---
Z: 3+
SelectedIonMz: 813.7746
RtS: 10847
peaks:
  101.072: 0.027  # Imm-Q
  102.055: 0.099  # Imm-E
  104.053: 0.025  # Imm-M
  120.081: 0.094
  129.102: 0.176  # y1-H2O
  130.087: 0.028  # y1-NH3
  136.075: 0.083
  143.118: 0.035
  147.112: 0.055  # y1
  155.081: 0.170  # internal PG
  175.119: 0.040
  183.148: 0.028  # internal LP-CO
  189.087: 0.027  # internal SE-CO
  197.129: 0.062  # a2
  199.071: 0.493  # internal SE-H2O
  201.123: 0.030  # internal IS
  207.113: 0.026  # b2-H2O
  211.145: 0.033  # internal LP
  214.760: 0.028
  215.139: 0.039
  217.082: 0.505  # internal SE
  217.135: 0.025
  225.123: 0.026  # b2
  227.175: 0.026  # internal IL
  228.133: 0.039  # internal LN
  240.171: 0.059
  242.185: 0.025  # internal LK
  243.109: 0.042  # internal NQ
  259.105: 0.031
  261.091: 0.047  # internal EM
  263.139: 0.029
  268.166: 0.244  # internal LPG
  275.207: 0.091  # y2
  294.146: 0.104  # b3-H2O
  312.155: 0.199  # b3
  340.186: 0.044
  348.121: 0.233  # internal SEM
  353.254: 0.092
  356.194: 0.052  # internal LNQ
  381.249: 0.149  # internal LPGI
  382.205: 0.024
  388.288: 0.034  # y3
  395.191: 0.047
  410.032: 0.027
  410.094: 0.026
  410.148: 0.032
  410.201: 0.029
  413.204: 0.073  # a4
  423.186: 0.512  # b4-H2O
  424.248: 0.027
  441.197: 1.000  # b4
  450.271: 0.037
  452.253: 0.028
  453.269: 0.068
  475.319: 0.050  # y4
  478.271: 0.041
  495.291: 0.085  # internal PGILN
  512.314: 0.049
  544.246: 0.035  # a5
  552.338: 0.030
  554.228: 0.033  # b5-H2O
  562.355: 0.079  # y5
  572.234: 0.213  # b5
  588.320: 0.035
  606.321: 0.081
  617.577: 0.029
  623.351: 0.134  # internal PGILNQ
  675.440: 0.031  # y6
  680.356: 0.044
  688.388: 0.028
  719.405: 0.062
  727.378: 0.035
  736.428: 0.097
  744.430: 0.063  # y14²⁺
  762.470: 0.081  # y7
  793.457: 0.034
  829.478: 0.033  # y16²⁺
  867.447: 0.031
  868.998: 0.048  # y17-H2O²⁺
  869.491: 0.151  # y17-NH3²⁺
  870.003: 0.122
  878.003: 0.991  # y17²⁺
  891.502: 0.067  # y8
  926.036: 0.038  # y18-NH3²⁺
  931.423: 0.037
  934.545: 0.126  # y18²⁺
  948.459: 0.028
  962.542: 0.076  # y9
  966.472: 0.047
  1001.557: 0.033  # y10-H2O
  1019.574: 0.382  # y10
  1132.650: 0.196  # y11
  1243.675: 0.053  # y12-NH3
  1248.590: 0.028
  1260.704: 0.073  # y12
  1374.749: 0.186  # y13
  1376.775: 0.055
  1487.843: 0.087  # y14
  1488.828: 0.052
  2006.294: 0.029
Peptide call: [Gln->pyro-Glu]-QISEMLPGILNQLGAESLSSLKK
P(correct): 99%
Modifications: cyclisation to pyroglutamate on the N-terminus; Molecular formula: C107H183N27O35S; Monoisotopic mass: 2438.3091 Da; Error: -2.9 ppm; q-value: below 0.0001; Observed mass: 2438.302 Da; Order taken from the database: Q1-I2, G8-I9

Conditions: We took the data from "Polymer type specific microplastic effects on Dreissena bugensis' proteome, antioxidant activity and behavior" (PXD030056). The sample was sourced from Dreissena rostriformis bugensis. The protein sample was treated with trypsin for digestion. Instrument: Q Exactive HF-X.